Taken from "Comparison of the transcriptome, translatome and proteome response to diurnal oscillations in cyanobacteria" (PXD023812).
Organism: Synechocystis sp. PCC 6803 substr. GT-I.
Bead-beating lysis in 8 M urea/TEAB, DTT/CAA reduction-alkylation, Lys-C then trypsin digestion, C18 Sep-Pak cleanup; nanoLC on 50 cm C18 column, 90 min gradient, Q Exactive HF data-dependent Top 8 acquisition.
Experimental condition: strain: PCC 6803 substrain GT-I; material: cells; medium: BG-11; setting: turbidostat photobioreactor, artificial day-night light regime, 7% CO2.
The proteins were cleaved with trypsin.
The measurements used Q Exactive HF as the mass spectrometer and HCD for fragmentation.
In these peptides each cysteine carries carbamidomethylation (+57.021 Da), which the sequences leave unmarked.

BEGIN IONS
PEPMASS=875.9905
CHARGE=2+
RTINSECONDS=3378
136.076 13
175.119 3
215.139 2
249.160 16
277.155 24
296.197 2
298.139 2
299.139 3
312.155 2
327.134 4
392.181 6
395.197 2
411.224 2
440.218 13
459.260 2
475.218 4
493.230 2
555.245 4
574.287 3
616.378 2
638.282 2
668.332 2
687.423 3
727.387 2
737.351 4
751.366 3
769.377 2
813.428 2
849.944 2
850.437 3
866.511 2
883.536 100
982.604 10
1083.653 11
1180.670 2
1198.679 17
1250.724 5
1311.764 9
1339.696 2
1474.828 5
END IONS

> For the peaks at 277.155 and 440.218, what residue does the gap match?
With a residue mass of 163.063, tyrosine (Y) matches the gap of 163.063.

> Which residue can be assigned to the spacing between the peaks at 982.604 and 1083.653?
Delta = 101.049; match: threonine (T) (residue mass 101.048).

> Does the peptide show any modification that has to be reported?
None.

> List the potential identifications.
IYYLDTVPVATVQLR [near certain, 99%]

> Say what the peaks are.
136.076 is Imm-Y; 175.119 is y1; 249.160 is a2; 277.155 is b2; 296.197 is internal-VPV; 299.139 is internal-YY-CO; 327.134 is internal-YY; 392.181 is internal-YLD; 440.218 is b3; 493.230 is internal-YLDT; 555.245 is internal-YYLD; 616.378 is y5; 668.332 is b5; 751.366 is b6-H2O; 769.377 is b6; 850.437 is b7-H2O; 866.511 is y8-NH3; 883.536 is y8; 982.604 is y9; 1083.653 is y10; 1180.670 is y11-H2O; 1198.679 is y11; 1311.764 is y12; 1474.828 is y13

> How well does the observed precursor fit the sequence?
Taking 875.9905 as the calculated m/z, the error equals 0.0 ppm.

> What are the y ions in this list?
y1, y5, y8, y9, y10, y11, y12 and y13.

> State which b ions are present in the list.
b2, b3, b5 and b6.

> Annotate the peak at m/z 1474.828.
You are looking at y13 at m/z 1474.828, which corresponds to the last 13 residues (YLDTVPVATVQLR), charge 1+.